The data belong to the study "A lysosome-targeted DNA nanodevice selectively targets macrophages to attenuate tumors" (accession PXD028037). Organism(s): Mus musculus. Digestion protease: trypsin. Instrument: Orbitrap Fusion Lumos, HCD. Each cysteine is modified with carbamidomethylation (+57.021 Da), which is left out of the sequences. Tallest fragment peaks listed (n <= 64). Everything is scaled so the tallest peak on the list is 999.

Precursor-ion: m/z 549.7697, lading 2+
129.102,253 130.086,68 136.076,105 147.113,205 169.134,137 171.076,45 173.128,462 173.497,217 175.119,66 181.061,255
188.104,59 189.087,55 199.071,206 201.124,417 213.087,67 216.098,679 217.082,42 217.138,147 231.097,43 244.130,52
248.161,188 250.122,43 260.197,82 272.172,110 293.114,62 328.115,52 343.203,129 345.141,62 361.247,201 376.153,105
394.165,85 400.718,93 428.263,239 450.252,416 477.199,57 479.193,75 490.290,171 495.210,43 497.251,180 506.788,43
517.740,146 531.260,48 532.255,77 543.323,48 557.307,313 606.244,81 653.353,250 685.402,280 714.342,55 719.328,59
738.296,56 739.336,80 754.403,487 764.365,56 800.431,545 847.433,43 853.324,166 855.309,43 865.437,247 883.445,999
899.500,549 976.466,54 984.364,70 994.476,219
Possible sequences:
- SQETYETLK - very strong, 99%
Mods: none | Molecular formula: C47H75N11O19 | Cleavages seen: 7 of 8 | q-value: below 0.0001 | Observed mass: 1097.525 Da | Residues whose order the peaks leave open: S1-Q2
Ion assignments: 129.10 y1-H2O; 130.09 y1-NH3; 136.08 Y immonium; 147.11 y1; 188.10 a2; 199.07 b2-NH3; 216.10 b2; 260.20 y2; 328.12 b3-NH3; 345.14 b3; 361.25 y3; 376.15 internal ETY-H2O; 394.17 internal ETY; 490.29 y4; 495.21 internal TYET; 497.25 y8-H2O++; 653.35 y5; 738.30 b6; 754.40 y6; 865.44 y7-H2O; 883.45 y7; 994.48 y8-NH3
Likely also present: SIVDKEGVPR/2 at m/z 550.31, with 175.12 y1; 201.12 b2; 272.17 y2; 428.26 y4; 557.31 y5; 685.40 y6; 800.43 y7; 899.50 y8